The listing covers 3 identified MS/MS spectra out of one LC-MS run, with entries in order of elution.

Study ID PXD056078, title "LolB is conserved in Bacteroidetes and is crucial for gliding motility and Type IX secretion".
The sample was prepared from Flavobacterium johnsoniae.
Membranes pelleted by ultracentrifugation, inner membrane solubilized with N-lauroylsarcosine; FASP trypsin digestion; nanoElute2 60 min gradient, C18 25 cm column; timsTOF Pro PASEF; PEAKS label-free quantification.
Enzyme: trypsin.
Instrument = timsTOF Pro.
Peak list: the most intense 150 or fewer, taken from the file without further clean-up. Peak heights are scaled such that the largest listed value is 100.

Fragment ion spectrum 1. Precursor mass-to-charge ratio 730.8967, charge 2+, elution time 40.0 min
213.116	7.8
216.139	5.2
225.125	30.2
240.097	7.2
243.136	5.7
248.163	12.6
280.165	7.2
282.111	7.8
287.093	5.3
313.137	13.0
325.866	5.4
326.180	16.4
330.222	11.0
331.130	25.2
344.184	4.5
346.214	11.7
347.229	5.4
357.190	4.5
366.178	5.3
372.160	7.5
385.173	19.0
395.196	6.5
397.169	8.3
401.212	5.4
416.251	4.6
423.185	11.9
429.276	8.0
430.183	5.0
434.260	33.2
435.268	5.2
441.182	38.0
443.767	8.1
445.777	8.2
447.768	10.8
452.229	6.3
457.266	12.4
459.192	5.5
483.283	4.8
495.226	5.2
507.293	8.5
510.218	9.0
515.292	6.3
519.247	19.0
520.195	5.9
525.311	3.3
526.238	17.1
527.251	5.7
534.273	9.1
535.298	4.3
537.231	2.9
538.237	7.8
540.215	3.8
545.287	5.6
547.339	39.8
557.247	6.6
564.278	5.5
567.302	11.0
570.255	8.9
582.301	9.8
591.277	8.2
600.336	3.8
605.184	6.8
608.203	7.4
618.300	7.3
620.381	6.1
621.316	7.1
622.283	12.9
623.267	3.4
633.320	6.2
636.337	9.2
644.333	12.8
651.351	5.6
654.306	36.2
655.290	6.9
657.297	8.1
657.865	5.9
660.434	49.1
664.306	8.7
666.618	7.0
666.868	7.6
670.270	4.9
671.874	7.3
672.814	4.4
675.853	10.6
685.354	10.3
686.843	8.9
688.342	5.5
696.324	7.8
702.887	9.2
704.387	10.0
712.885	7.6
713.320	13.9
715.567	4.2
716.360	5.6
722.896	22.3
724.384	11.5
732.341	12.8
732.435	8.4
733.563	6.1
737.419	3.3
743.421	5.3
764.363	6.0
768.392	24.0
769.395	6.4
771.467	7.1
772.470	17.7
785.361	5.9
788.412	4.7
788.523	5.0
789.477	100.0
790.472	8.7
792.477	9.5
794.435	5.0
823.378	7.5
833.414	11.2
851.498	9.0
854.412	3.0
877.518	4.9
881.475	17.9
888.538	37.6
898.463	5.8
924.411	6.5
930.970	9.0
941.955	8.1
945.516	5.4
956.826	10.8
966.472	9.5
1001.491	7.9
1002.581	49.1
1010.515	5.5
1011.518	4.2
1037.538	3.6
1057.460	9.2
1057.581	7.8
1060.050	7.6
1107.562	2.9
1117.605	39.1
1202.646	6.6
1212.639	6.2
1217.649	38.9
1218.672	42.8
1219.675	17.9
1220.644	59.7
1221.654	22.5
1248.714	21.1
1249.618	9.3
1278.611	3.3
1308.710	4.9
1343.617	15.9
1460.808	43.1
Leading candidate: ELTDNVELLSVTK (0.99)
Assignments: y2 (248.163), y3 (347.229), y4 (434.260), y5 (547.339), y6 (660.434), y7 (789.477), y8 (888.538), y9 (1002.581), y10 (1117.605), y11 (1218.672), b2 (243.136), b3 (344.184), y4-H2O (416.251), y7-H2O (771.467), y12-NH3++ (657.865), b2-H2O (225.125), b6-H2O (654.306), b6-NH3 (655.290), b9-NH3 (1010.515), b9-NH3 M+1 (1011.518), y11 M+1 (1219.675)

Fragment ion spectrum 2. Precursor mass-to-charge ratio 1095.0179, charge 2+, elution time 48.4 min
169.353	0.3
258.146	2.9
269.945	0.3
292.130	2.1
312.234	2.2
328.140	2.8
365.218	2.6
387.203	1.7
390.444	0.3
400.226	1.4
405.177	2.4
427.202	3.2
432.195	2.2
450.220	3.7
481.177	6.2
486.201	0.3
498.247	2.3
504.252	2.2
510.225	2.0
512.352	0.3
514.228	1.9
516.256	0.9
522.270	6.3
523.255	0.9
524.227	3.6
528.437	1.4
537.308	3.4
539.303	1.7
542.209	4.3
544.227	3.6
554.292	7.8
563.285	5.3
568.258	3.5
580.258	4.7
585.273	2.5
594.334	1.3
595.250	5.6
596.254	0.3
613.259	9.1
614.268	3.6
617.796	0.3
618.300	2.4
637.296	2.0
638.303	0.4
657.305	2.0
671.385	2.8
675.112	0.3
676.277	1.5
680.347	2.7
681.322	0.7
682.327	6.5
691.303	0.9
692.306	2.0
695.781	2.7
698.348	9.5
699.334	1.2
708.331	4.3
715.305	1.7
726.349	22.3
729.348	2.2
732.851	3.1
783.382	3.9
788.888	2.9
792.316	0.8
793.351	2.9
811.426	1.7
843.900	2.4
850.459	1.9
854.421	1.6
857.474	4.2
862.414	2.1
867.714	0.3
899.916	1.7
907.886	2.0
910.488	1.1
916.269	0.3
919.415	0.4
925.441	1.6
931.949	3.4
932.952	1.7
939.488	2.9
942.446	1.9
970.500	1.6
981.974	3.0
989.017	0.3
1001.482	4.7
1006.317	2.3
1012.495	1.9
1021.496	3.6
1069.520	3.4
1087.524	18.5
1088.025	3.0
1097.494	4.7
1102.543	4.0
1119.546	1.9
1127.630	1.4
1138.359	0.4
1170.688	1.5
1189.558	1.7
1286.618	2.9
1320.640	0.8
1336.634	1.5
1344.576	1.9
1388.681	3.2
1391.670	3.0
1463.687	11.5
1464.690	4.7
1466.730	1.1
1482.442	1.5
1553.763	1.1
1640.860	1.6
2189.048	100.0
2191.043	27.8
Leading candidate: YYAGSALPTYTFAFNPSYR (0.90)
Assignments: y4 (522.270), y6 (783.382), y7 (854.421), y8 (1001.482), y9 (1102.543), y12 (1463.687), y13++ (788.888), y17++ (931.949), b6 (613.259), b7 (726.349), b10 (1087.524), b14 (1553.763), y4-H2O (504.252), y5-H2O (618.300), b6-H2O (595.250), b7-H2O (708.331), b10-H2O (1069.520), b13-H2O (1388.681), a6 (585.273), precursor (2189.048), internal-YAG (292.130), b6-H2O M+1 (596.254), b6 M+1 (614.268), y12 M+1 (1464.690)

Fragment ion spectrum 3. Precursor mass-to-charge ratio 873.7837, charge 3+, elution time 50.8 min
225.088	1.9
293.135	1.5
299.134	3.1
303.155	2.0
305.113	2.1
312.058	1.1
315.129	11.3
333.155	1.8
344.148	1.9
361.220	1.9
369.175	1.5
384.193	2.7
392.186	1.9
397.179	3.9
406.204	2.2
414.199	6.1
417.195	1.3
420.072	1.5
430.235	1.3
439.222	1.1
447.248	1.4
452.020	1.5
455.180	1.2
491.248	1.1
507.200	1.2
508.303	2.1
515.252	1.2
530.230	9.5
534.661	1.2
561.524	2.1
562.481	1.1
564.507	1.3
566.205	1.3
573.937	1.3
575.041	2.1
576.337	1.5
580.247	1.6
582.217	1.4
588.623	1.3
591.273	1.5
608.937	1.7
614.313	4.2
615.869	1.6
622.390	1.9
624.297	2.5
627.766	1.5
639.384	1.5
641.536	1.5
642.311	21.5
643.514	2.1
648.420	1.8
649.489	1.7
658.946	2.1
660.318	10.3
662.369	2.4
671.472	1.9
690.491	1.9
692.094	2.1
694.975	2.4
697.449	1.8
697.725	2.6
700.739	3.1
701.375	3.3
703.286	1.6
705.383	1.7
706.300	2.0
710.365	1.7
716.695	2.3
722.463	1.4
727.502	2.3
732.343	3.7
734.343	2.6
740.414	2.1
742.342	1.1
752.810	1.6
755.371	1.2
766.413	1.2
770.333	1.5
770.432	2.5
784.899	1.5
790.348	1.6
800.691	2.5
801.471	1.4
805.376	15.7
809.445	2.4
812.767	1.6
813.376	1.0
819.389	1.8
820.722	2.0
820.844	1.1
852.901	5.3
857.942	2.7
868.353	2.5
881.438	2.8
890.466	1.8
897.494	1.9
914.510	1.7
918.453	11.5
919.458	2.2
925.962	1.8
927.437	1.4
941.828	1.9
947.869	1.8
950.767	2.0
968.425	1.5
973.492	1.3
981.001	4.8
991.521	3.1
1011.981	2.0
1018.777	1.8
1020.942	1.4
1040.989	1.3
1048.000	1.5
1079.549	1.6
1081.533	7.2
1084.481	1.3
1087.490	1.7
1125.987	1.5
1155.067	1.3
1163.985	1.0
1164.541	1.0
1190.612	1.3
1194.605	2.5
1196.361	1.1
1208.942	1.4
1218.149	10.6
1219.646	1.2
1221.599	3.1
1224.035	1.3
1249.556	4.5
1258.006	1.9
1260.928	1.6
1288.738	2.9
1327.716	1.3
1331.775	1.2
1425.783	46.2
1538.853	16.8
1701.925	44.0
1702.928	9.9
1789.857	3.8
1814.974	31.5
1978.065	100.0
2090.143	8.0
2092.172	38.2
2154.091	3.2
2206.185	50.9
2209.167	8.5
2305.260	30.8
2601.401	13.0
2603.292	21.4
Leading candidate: GQEVDIYLYLPEGQLLKPDSSVR (0.90)
Assignments: y3 (361.220), y13 (1425.783), y14 (1538.853), y15 (1701.925), y16 (1814.974), y17 (1978.065), y19 (2206.185), y20 (2305.260), b3 (315.129), b4 (414.199), b6 (642.311), b7 (805.376), b8 (918.453), b9 (1081.533), b10 (1194.605), y4-H2O (430.235), b4-NH3 (397.179), b6-H2O (624.297), b19-H2O (2154.091), a6 (614.313), a8 (890.466), internal-EVD (344.148), internal-VDIY (491.248), b8 M+1 (919.458), y15 M+1 (1702.928)